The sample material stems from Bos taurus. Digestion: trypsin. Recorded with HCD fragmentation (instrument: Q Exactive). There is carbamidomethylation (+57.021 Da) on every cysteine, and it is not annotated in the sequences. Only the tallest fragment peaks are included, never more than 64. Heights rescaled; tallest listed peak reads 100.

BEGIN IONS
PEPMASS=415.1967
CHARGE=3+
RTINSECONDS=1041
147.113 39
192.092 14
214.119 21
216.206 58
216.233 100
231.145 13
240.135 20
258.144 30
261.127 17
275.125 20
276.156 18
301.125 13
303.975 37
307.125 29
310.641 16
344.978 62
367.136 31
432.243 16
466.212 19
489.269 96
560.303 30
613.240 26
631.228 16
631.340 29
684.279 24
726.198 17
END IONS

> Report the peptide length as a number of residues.
It has 12 residues.

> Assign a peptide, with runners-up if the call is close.
DNHVM[Oxidation]AAGGVEK
Est. probability: 99%

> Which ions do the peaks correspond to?
y1: 147.113
internal GGV: 214.119
y2-H2O: 258.144
y2: 276.156
b5^2: 307.125
b3: 367.136
y4: 432.243
b4: 466.212
y5: 489.269
y6: 560.303
b5: 613.240
y7: 631.340
b6: 684.279